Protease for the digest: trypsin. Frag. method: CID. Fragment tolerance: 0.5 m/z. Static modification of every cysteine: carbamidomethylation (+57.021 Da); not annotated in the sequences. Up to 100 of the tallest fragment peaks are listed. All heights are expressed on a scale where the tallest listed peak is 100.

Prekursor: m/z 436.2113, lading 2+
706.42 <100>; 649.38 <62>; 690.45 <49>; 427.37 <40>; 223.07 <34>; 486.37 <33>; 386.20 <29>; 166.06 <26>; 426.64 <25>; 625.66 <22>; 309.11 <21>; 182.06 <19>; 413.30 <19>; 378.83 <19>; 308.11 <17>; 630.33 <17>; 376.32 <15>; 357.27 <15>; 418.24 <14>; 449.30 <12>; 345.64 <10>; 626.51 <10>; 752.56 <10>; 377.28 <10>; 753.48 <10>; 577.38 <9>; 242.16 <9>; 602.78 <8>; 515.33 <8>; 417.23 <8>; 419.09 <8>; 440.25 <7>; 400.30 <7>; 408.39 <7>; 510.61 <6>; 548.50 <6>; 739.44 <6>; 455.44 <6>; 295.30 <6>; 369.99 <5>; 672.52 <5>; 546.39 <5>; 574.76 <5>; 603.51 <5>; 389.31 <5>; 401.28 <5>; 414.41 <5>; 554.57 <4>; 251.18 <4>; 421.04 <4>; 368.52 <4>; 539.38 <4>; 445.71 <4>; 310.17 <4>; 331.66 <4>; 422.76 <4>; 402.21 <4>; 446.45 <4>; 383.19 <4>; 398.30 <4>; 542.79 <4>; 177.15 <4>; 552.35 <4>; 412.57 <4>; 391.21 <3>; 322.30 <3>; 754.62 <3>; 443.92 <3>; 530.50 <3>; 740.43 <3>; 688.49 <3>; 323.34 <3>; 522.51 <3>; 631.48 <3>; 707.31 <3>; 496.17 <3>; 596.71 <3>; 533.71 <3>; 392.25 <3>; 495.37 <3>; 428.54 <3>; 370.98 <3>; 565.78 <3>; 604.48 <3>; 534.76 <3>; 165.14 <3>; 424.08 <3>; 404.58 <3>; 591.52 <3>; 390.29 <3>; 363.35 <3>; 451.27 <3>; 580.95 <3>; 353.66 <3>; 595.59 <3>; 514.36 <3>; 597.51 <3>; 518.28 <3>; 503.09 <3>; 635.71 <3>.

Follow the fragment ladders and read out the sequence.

The uncharged mass of the precursor at m/z 436.2113 (2+) is 870.408 Da.

The y series goes from the C-terminus, and its starting value is water plus a proton (19.018):
y1 166.06: +147.04 = F
y2 223.07: +57.01 = G
y3 386.20: +163.13 = Y
y4 515.33: +129.13 = E
y5 630.33: +115.00 = D
From the end of the y ladder to the whole peptide (MH+): 241.09 = a gap, perhaps K/Q + L/I

b series | from N-terminus | start H+ (1.007):
b2 242.16: +241.15 = a gap, perhaps K/Q + L/I
b3 357.27: +115.11 = D
b4 486.37: +129.10 = E
b5 649.38: +163.01 = Y
b6 706.42: +57.04 = G
Subtract the last b ion from the whole peptide (MH+, less water): 146.98 = F

These singly charged ions give only part of the sequence: <gap 241.15>DEYGF.

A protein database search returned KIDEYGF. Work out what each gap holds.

The gap of 241.15 is KI, calculated 241.179.
Calculated mass 870.412 Da; observed 870.408 Da.

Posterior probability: 0.95
Explained peaks: 166.06 y1+, 223.07 y2+, 242.16 b2+, 357.27 b3+, 386.20 y3+, 427.37 prec-H2O++, 486.37 b4+, 515.33 y4+, 630.33 y5+, 631.48 y5+ iso1, 649.38 b5+, 706.42 b6+, 707.31 b6+ iso1